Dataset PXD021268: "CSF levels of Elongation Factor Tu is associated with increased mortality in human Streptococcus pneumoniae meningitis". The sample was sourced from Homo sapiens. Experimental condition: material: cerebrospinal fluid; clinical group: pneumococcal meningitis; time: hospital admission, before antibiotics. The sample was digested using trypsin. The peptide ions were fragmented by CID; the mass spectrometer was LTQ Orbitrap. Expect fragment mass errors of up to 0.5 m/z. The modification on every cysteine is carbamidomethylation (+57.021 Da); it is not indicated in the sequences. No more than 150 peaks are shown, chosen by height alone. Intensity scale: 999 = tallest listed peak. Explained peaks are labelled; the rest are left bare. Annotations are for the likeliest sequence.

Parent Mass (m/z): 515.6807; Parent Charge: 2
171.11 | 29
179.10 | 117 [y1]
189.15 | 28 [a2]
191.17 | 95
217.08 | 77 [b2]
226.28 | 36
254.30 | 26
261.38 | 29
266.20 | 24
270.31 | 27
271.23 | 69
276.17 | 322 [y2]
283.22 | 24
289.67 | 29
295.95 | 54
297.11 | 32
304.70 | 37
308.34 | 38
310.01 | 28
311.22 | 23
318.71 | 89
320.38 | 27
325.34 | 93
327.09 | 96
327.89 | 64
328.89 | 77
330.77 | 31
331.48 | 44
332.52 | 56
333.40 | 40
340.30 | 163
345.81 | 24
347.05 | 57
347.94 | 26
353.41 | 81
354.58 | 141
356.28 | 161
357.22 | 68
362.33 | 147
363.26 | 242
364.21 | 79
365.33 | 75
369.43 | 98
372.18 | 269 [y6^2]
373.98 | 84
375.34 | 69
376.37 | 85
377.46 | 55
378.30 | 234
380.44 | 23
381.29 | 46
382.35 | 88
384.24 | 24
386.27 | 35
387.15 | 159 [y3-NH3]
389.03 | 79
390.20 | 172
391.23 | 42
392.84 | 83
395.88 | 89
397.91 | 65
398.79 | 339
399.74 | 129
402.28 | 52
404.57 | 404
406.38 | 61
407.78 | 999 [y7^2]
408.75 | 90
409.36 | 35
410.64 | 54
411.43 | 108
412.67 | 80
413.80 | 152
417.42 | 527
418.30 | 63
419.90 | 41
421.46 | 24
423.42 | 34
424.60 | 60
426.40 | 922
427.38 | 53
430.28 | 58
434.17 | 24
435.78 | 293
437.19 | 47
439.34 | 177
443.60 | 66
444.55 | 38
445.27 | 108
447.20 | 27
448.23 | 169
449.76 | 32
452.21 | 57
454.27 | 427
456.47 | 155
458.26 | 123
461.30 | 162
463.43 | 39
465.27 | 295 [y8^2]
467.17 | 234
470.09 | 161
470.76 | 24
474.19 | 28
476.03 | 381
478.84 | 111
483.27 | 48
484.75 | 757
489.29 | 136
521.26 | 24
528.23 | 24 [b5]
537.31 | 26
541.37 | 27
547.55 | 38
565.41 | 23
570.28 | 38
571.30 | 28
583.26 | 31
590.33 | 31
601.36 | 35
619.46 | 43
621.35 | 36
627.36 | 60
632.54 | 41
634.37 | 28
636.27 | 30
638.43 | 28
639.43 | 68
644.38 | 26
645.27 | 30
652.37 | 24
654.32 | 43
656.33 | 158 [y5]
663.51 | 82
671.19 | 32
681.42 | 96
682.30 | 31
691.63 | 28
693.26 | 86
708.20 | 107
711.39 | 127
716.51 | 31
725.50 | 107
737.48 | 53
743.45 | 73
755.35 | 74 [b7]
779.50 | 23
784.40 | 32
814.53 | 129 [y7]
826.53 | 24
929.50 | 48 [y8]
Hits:
- TDASDVKPC with a calcium ion in place of two protons (+37.947 Da) (unlocalised) - 0.90
Protein match: Beta-2-glycoprotein 1 (APOH, P02749); Location: 337-345; Species: Homo sapiens; Measured neutral mass: 1029.347 Da